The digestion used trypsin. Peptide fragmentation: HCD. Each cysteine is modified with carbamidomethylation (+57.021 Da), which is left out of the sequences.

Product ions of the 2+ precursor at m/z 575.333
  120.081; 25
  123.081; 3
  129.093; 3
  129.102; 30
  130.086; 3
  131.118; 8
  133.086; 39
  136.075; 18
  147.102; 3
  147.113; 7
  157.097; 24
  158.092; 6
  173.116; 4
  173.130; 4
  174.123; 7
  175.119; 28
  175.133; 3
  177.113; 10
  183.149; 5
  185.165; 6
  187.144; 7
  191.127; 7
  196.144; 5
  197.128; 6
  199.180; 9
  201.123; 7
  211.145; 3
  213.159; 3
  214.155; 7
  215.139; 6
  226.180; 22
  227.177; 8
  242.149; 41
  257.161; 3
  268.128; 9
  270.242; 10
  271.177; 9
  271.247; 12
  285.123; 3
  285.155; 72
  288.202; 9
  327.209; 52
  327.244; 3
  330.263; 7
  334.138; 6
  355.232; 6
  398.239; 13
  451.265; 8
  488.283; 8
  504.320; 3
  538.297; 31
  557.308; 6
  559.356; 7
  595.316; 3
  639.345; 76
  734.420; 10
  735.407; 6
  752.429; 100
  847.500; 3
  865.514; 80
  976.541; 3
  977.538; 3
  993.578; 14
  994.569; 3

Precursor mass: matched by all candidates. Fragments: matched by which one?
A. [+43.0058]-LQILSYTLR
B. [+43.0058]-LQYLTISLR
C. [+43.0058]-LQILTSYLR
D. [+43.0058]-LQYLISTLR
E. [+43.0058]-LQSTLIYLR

Answer: C

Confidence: 99%
Labelled peaks:
mz,ion
175.119,y1 +R
288.202,y2 +L
451.265,y3 +Y
538.297,y4 +S
639.345,y5 +T
752.429,y6 +L
865.514,y7 +I
993.578,y8 +Q
157.097,b1 +[+43.0058]-L
285.155,b2 +Q
398.239,b3 +I
158.092,y1-NH3
271.177,y2-NH3
734.420,y6-H2O
735.407,y6-NH3
847.500,y7-H2O
976.541,y8-NH3
488.283,y8-H2O^2
268.128,b2-NH3
129.102,a1
257.161,a2
187.144,int LT-CO
197.128,int LT-H2O
199.180,int IL-CO
214.155,int QI-CO
215.139,int LT
227.177,int IL
242.149,int QI
355.232,int QIL
136.075,Y immonium
977.538,y8-NH3 M+1